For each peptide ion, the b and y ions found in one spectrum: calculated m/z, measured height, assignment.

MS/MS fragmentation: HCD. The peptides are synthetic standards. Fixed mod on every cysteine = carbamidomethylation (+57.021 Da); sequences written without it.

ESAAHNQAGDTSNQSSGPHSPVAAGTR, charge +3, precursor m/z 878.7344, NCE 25
BEGIN PEAKS
    175.119  6.0 = y1
    288.119  11.7 = b3
    333.188  10.5 = y3
    359.156  11.6 = b4
    404.225  9.2 = y4
    475.262  10.1 = y5
    496.215  57.5 = b5
    496.767  27.4 = y10++
    525.278  33.9 = y11++
    568.794  24.0 = y12++
    610.258  38.5 = b6
    612.310  21.8 = y13++
    671.383  76.4 = y7
    676.339  9.3 = y14++
    706.295  12.2 = b14++
    733.361  13.7 = y15++
    738.317  37.0 = b7
    758.416  47.2 = y8
    776.877  15.3 = y16++
    809.354  36.4 = b8
    827.401  74.3 = y17++
    866.375  9.8 = b9
    884.914  18.2 = y18++
    895.474  12.1 = y9
    913.425  76.9 = y19++
    938.894  35.9 = b19++
    948.943  77.6 = y20++
    981.402  22.3 = b10
    982.410  56.5 = b20++
    992.527  19.7 = y10
    1012.973  39.5 = y21++
    1049.549  20.8 = y11
    1069.994  100.0 = y22++
    1082.450  9.6 = b11
    1115.989  9.0 = b23++
    1136.581  11.4 = y12
    1138.524  30.7 = y23++
    1151.508  8.6 = b24++
    1223.613  9.4 = y13
    1230.542  58.3 = b26++
END PEAKS

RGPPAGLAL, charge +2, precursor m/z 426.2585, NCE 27
BEGIN PEAKS
    132.102  36.0 = y1
    203.139  33.9 = y2
    204.621  0.6 = b4++
    214.130  0.6 = b2
    240.140  1.1 = b5++
    268.651  5.0 = b6++
    316.223  0.5 = y3
    325.193  5.1 = b7++
    360.711  1.9 = b8++
    373.245  0.3 = y4
    479.272  4.4 = b5
    536.294  74.3 = b6
    541.334  0.3 = y6
    638.387  0.5 = y7
    649.378  100.0 = b7
    720.415  55.7 = b8
END PEAKS

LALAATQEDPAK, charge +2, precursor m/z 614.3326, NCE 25
BEGIN PEAKS
    147.113  28.8 = y1
    185.128  86.3 = b2
    298.213  55.8 = b3
    315.203  27.7 = y3
    369.250  24.1 = b4
    430.230  15.9 = y4
    522.272  63.9 = y10++
    559.272  17.2 = y5
    687.331  23.7 = y6
    788.378  78.2 = y7
    859.416  100.0 = y8
    930.453  78.1 = y9
    1043.537  27.1 = y10
    1114.574  15.9 = y11
END PEAKS

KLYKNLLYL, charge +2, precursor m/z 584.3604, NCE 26
BEGIN PEAKS
    132.102  9.5 = y1
    242.186  10.1 = b2
    295.165  98.4 = y2
    380.739  3.7 = b6++
    405.250  13.1 = b3
    408.249  3.4 = y3
    437.281  17.2 = b7++
    518.813  55.5 = b8++
    533.345  6.1 = b4
    647.388  2.0 = b5
    760.472  15.8 = b6
    763.471  5.0 = y6
    873.556  100.0 = b7
    926.535  32.3 = y7
    1036.619  18.9 = b8
    1039.619  23.7 = y8
END PEAKS

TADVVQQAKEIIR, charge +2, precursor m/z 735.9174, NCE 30
BEGIN PEAKS
    173.092  12.1 = b2
    175.119  20.9 = y1
    288.119  77.5 = b3
    288.203  8.9 = y2
    387.187  56.7 = b4
    401.287  10.5 = y3
    429.264  1.7 = y7++
    486.256  19.7 = b5
    493.293  11.2 = y8++
    530.330  19.8 = y4
    542.827  31.3 = y9++
    592.362  32.9 = y10++
    614.314  2.8 = b6
    649.875  49.5 = y11++
    658.425  22.0 = y5
    685.394  12.0 = y12++
    729.462  36.3 = y6
    742.373  2.1 = b7
    813.410  3.1 = b8
    857.520  52.4 = y7
    985.579  100.0 = y8
    1070.548  6.9 = b10
    1084.647  60.1 = y9
    1183.716  7.6 = y10
    1296.716  2.7 = b12
    1298.743  9.2 = y11
END PEAKS

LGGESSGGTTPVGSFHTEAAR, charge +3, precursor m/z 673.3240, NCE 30
BEGIN PEAKS
    171.113  19.2 = b2
    175.119  14.2 = y1
    228.134  23.0 = b3
    317.193  3.8 = y3
    357.177  21.1 = b4
    416.209  4.4 = y7++
    444.209  6.6 = b5
    488.236  15.4 = y9++
    537.770  7.7 = y10++
    547.283  14.6 = y5
    586.296  100.0 = y11++
    636.820  25.7 = y12++
    684.342  13.8 = y6
    687.344  6.5 = y13++
    715.855  15.3 = y14++
    744.365  42.2 = y15++
    787.882  38.3 = y16++
    831.398  53.1 = y17++
    831.411  53.1 = y7
    895.919  6.3 = y18++
    918.443  8.3 = y8
    944.432  5.6 = b11
    952.940  13.1 = y20++
    975.464  38.1 = y9
    1074.533  7.9 = y10
    1171.585  54.8 = y11
END PEAKS

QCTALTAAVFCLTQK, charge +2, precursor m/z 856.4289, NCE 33
BEGIN PEAKS
    147.113  45.4 = y1
    275.171  10.0 = y2
    289.096  56.2 = b2
    376.219  18.0 = y3
    461.181  11.3 = b4
    489.303  15.5 = y4
    649.334  49.7 = y5
    792.400  10.2 = y14++
    796.402  63.2 = y6
    895.471  44.3 = y7
    966.508  31.6 = y8
    1037.545  62.6 = y9
    1138.593  100.0 = y10
    1251.677  38.7 = y11
END PEAKS

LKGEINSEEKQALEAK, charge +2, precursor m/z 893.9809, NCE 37
BEGIN PEAKS
    147.113  53.4 = y1
    218.150  100.0 = y2
    242.186  52.1 = b2
    299.208  20.3 = b3
    347.193  38.5 = y3
    428.250  47.6 = b4
    460.277  34.3 = y4
    531.314  41.8 = y5
    659.372  27.8 = y6
    787.467  29.3 = y7
    837.439  22.9 = y15++
    916.510  14.3 = y8
    1000.495  13.5 = b9
    1132.584  21.1 = y10
    1246.627  46.8 = y11
    1440.769  16.1 = b13
END PEAKS

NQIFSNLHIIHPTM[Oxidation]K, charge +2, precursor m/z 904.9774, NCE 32
BEGIN PEAKS
    147.113  18.6 = y1
    243.109  100.0 = b2
    356.193  35.7 = b3
    428.241  27.4 = y7++
    492.249  46.8 = y4
    629.308  25.9 = y5
    954.479  19.8 = b8
    1067.563  21.2 = b9
    1180.647  19.1 = b10
    1306.694  16.9 = y11
    1317.706  27.9 = b11
    1453.762  28.1 = y12
END PEAKS

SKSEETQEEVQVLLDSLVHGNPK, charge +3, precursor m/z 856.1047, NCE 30
BEGIN PEAKS
    147.113  11.0 = y1
    216.134  38.1 = b2
    244.166  29.4 = y2
    276.648  5.4 = y5++
    303.166  5.0 = b3
    326.182  6.0 = y6++
    358.208  11.3 = y3
    382.724  5.7 = y7++
    415.230  39.6 = y4
    426.240  19.0 = y8++
    432.209  9.1 = b4
    483.754  11.9 = y9++
    524.725  18.0 = b9++
    540.296  18.0 = y10++
    552.289  52.9 = y5
    561.251  17.5 = b5
    574.259  14.2 = b10++
    596.838  12.2 = y11++
    638.289  52.2 = b11++
    646.372  10.4 = y12++
    651.357  36.5 = y6
    662.299  10.5 = b6
    687.823  46.9 = b12++
    710.401  7.9 = y13++
    744.365  14.6 = b13++
    764.441  14.3 = y7
    790.358  16.0 = b7
    824.457  17.6 = y15++
    851.473  36.1 = y8
    888.978  15.1 = y16++
    901.936  8.0 = b16++
    919.400  15.4 = b8
    966.500  100.0 = y9
    1048.443  24.5 = b9
    1068.053  7.7 = y19++
    1076.542  7.2 = b19++
    1079.584  85.1 = y10
    1147.511  31.2 = b10
    1162.074  14.4 = b21++
    1176.090  25.2 = y21++
    1192.668  66.8 = y11
    1275.570  29.3 = b11
    1291.737  19.6 = y12
    1374.638  26.2 = b12
    1419.795  11.0 = y13
    1487.722  13.8 = b13
END PEAKS

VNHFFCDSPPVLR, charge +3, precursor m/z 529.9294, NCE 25
BEGIN PEAKS
    175.119  2.9 = y1
    242.666  5.7 = y4++
    288.203  1.3 = y2
    291.192  98.0 = y5++
    334.708  5.2 = y6++
    351.178  7.9 = b3
    387.271  2.2 = y3
    403.176  6.0 = b6++
    460.690  21.2 = b7++
    484.324  90.0 = y4
    498.246  9.3 = b4
    504.206  21.3 = b8++
    552.732  4.8 = b9++
    581.377  100.0 = y5
    645.314  16.3 = b5
    668.409  17.7 = y6
    783.436  15.7 = y7
    805.345  7.2 = b6
    920.372  11.4 = b7
    1007.404  30.3 = b8
END PEAKS